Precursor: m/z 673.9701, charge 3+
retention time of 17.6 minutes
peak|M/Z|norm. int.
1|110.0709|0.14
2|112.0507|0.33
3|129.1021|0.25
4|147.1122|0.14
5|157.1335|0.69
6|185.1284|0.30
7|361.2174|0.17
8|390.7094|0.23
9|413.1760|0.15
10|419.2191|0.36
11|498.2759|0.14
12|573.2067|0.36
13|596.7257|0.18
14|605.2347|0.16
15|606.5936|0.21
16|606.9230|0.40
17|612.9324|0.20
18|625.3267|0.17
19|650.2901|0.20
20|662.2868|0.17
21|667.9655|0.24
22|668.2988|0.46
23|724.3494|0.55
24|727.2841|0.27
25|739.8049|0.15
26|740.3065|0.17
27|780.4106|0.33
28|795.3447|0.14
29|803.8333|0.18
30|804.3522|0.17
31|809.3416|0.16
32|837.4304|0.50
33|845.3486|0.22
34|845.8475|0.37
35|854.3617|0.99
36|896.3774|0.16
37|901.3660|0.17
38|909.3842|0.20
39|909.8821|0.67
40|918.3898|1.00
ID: SSTHC(+57.02)PGPETEGPNAHSVR (confidence 90%)
Modified residues: carbamidomethylation on C5
Monoisotopic mass: 2018.8865 Da
Mass error: +1.0 ppm
Share of listed intensity explained: 34%
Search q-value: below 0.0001
Order not fixed by the main ion series: S1-H4, P6-G7, P8-E11, P13-A15, S17-R19
What each peak is: imm H = 110.0709, y3 = 361.2174, y7^2 = 390.7094, b4 = 413.1760, y8^2 = 419.2191, y4 = 498.2759, b5 = 573.2067, parent-H2O^3 = 667.9655, parent-NH3^3 = 668.2988, y14^2 = 724.3494, b7 = 727.2841, y7 = 780.4106, y15^2 = 804.3522, y8 = 837.4304

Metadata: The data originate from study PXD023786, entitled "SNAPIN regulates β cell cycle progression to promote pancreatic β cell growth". Source species: Mus musculus. Conditions of this sample: strain: Min6; material: pancreatic beta cell line cells; treatment: anti-Flag pull-down; extract: Flag immunoprecipitation eluate. Enzymatic digestion was performed using trypsin. The fragmentation method was HCD, and the measurements were made on Orbitrap Fusion Lumos.